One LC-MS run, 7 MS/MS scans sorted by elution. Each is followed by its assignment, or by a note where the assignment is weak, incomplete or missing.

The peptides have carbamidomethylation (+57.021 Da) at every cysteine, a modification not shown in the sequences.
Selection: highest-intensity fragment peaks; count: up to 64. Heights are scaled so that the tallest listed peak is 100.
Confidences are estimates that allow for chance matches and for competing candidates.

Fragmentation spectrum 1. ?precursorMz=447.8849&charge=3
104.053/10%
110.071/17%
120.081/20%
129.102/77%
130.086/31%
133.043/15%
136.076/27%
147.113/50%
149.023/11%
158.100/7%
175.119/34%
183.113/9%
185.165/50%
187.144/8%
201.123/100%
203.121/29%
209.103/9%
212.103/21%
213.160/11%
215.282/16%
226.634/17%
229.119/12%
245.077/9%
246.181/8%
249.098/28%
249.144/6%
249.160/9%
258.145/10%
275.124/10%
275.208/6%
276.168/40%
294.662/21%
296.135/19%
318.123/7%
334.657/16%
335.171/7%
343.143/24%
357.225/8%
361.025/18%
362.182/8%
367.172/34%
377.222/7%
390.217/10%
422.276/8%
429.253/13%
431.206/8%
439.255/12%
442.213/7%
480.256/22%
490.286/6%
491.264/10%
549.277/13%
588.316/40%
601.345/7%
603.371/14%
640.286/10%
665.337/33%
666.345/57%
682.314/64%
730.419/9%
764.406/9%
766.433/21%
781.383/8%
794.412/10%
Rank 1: SAHALCNPNMVK, 99%
Theoretical neutral mass: 1340.6329 Da; Measured neutral mass: 1340.633 Da; Order taken from the database: S1-H3
Assigned peaks: 147.11 = y1, 246.18 = y2, 377.22 = y3, 491.26 = y4, 588.32 = y5, 294.66 = y5^2, 296.14 = b3, 367.17 = b4, 480.26 = b5, 640.29 = b6, 129.10 = y1-18, 130.09 = y1-17, 442.21 = p-17^3, 343.14 = int PNM, 104.05 = M immonium, 110.07 = H immonium, 133.04 = C(cam) immonium

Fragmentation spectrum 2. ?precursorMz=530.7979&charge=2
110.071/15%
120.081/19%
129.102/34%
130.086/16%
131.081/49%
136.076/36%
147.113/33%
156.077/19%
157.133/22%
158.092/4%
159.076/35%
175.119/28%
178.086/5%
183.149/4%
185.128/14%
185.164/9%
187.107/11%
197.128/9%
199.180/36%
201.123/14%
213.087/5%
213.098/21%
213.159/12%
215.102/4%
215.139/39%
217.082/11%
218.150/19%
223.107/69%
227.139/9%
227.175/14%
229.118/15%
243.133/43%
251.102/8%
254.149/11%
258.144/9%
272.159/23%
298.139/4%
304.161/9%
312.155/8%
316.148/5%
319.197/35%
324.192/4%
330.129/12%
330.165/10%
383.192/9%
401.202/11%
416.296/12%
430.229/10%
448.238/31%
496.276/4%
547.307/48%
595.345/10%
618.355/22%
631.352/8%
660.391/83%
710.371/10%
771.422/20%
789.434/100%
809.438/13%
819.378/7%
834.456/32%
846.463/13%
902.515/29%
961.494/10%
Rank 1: SALEIVETAK, 99%
Theoretical neutral mass: 1059.5812 Da; Measured neutral mass: 1059.581 Da; Order taken from the database: S1-A2
Assigned peaks: 147.11 = y1, 218.15 = y2, 319.20 = y3, 448.24 = y4, 547.31 = y5, 660.39 = y6, 789.43 = y7, 902.52 = y8, 159.08 = b2, 272.16 = b3, 401.20 = b4, 129.10 = y1-18, 130.09 = y1-17, 201.12 = y2-17, 430.23 = y4-18, 771.42 = y7-18, 254.15 = b3-18, 383.19 = b4-18, 496.28 = b5-18, 595.35 = b6-18, 131.08 = a2, 157.13 = int AL-28, 185.13 = int AL, 185.16 = int IV-28, 213.16 = int IV, 215.14 = int LE-28, 229.12 = int VE, 243.13 = int LE, 312.16 = int VET-18, 330.17 = int VET

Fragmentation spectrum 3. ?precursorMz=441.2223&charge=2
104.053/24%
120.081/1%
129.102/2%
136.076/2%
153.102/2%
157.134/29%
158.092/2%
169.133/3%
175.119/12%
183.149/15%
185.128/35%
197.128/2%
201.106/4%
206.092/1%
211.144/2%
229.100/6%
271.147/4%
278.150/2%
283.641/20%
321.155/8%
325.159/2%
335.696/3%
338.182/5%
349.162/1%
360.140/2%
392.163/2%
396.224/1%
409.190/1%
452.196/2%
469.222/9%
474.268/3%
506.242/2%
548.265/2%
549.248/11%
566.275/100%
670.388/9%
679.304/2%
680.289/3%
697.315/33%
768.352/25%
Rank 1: LAMPMYR, 98%
Theoretical neutral mass: 880.4299 Da; Measured neutral mass: 880.430 Da; Order taken from the database: none
Assigned peaks: 175.12 = y1, 338.18 = y2, 469.22 = y3, 566.28 = y4, 283.64 = y4^2, 697.32 = y5, 349.16 = y5^2, 768.35 = y6, 185.13 = b2, 158.09 = y1-17, 321.16 = y2-17, 452.20 = y3-17, 548.27 = y4-18, 549.25 = y4-17, 680.29 = y5-17, 157.13 = a2, 201.11 = int MP-28, 229.10 = int MP, 360.14 = int MPM, 392.16 = int PMY, 104.05 = M immonium, 136.08 = Y immonium

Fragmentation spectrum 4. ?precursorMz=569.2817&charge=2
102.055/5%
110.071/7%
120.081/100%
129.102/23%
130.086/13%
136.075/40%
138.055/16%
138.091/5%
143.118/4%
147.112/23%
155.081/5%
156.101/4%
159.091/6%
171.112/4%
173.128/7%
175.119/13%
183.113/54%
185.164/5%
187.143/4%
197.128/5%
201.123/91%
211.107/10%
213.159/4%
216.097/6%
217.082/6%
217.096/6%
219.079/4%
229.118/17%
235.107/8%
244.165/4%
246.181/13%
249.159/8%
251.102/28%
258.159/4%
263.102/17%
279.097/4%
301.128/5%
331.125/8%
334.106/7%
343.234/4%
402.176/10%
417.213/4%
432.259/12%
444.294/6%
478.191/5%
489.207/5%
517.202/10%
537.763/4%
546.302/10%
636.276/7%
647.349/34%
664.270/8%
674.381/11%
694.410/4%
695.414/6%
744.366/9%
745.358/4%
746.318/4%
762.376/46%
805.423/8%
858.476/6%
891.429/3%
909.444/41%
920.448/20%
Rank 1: EVFDTNWVK, 99%
Theoretical neutral mass: 1136.5502 Da; Measured neutral mass: 1136.549 Da; Order taken from the database: E1-V2
Assigned peaks: 147.11 = y1, 246.18 = y2, 432.26 = y3, 546.30 = y4, 647.35 = y5, 762.38 = y6, 909.44 = y7, 229.12 = b2, 129.10 = y1-18, 130.09 = y1-17, 744.37 = y6-18, 891.43 = y7-18, 211.11 = b2-18, 102.06 = a1, 201.12 = a2, 216.10 = int TN, 217.08 = int DT, 235.11 = int FD-28, 263.10 = int FD, 301.13 = int NW, 331.13 = int DTN, 402.18 = int TNW, 478.19 = int FDTN, 517.20 = int DTNW, 120.08 = F immonium, 159.09 = W immonium

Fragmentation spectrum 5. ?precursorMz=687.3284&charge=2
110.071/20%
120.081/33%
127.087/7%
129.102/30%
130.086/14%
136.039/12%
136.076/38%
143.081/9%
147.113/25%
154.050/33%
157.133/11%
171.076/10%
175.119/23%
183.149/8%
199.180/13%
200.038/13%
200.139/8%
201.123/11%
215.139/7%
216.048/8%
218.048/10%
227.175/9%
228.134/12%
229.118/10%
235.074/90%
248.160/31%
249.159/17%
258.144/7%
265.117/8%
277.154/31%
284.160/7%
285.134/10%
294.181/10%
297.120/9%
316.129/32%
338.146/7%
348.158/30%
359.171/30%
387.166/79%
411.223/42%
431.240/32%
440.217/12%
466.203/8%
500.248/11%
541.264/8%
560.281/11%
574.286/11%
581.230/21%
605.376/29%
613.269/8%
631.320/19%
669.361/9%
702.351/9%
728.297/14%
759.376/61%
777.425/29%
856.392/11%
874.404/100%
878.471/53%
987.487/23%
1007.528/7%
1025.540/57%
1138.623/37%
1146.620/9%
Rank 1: unassigned
Measured neutral mass: 1372.642 Da

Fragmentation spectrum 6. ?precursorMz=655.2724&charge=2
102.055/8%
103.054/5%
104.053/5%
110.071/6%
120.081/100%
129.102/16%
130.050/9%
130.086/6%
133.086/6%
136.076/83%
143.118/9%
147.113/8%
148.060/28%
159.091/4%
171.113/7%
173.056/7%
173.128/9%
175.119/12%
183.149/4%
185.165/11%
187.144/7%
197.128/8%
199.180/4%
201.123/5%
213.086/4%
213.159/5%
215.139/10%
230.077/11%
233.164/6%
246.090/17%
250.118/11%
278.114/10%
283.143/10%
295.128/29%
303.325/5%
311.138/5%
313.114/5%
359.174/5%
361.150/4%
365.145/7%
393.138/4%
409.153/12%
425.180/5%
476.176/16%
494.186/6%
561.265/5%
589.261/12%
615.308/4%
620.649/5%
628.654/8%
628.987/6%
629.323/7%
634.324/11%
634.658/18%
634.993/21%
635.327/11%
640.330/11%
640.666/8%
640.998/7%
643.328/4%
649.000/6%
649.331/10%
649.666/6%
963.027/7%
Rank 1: DGGYTIMNYFE, 85%
Theoretical neutral mass: 1308.5333 Da; Measured neutral mass: 1308.530 Da; Order taken from the database: D1-G2, I6-Y9
Assigned peaks: 148.06 = y1, 295.13 = y2, 173.06 = b2, 230.08 = b3, 393.14 = b4, 494.19 = b5, 130.05 = y1-18, 476.18 = b5-18, 589.26 = b6-18, 365.15 = a4, 187.14 = int TI-28, 197.13 = int TI-18, 215.14 = int TI, 246.09 = int MN, 250.12 = int NY-28, 278.11 = int NY, 283.14 = int YF-28, 311.14 = int YF, 359.17 = int IMN, 409.15 = int MNY, 425.18 = int NYF, 102.06 = E immonium, 104.05 = M immonium, 120.08 = F immonium, 136.08 = Y immonium

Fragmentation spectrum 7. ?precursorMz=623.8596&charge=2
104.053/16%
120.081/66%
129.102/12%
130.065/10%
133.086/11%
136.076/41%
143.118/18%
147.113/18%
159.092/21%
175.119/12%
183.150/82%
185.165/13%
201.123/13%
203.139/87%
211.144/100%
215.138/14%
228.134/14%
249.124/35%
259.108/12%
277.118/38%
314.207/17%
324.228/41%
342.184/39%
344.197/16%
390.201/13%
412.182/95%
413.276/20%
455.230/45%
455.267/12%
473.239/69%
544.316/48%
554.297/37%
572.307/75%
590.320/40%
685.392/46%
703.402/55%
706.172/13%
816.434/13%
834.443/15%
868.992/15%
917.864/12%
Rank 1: EFITVIMPIIA, 98%
Theoretical neutral mass: 1245.7043 Da; Measured neutral mass: 1245.705 Da; Order taken from the database: E1-F2, T4-V5, P8-I9, I10-A11
Assigned peaks: 203.14 = y2, 413.28 = y4, 544.32 = y5, 277.12 = b2, 390.20 = b3, 590.32 = b5, 703.40 = b6, 834.44 = b7, 259.11 = b2-18, 473.24 = b4-18, 572.31 = b5-18, 685.39 = b6-18, 816.43 = b7-18, 249.12 = a2, 183.15 = int PI-28, 201.12 = int TV, 211.14 = int PI, 215.14 = int IT, 314.21 = int ITV, 324.23 = int PII, 342.18 = int IMP, 455.27 = int IMPI, 104.05 = M immonium, 120.08 = F immonium

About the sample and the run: Metaproteogenomic study of filamentous chemosynthetic microbial biofilms at a shallow-water CO2/H2S gas vent, comparing a young biofilm (grown 4 days on glass slides) with an established filament community on rocks. One sample of each stage was analysed by label-free metaproteomics, with metagenomes used for protein identification. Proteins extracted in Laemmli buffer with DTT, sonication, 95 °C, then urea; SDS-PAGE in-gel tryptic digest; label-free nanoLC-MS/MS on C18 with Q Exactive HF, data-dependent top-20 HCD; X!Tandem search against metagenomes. Sample details: organism: microbial mat metagenome (Epsilon- and Gammaproteobacteria); material: filamentous microbial biofilm; setting: shallow-water marine gas vent, about 3 m depth; extract: total protein, Laemmli buffer and urea, in-gel trypsin digest; method: label-free nanoLC-MS/MS, C18, Q Exactive HF, data-dependent acquisition. Protease for the digest: trypsin.